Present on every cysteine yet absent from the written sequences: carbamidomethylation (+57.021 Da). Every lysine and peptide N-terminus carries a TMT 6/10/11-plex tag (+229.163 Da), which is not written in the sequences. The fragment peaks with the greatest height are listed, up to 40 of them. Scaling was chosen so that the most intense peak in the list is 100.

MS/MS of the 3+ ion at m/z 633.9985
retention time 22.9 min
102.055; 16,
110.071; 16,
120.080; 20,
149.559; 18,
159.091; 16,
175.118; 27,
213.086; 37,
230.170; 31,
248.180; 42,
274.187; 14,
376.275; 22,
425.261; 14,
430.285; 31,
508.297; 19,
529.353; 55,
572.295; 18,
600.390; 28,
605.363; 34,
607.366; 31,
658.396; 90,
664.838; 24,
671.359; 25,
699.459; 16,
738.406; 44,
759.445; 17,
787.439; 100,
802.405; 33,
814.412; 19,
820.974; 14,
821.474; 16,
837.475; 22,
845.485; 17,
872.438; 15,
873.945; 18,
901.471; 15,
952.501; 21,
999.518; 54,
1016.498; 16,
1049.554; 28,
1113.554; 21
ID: SIVEEPDVMVM(ox)HLR
ID confidence: confident, 99%
Modified residues: oxidation on M11 | Molecular formula: C79[13C]4H139N20[15N]O25S2 | Precursor error: -3.2 ppm | Matched intensity: 70% | Measured neutral mass: 1898.974 Da | Residues the ladder does not order: S1-I2, H12-L13
Peak labels: b5 787.439 | b4 658.396 | b3 529.353 | b7 999.518 | y6-CH4SO 738.406 | PD internal 213.086 | y6 802.405 | tag ion 230.170 | b2 430.285 | y5-CH4SO 607.366 | y9-CH4SO 1049.554 | y1 175.118 | y5 671.359 | y7-CH4SO 837.475 | y8-CH4SO 952.501 | y9 1113.554 | y4-CH4SO 508.297 | y4 572.295 | a5 759.445 | immonium E 102.055 | immonium H 110.071 | y8 1016.498 | y7 901.471 | y3 425.261

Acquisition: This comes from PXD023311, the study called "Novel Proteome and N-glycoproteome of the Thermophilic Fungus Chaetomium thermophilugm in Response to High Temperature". Species sampled: Thermochaetoides thermophila. Conditions of this sample: strain: CGMCC 3.17990; material: mycelium; medium: CCM medium; time: 3 days growth; temperature: 30, 50 and 55 °C mixed in one TMT set; fraction: 14. Proteolytic enzyme: trypsin. Precursors were fragmented using HCD; instrument: Q Exactive Plus.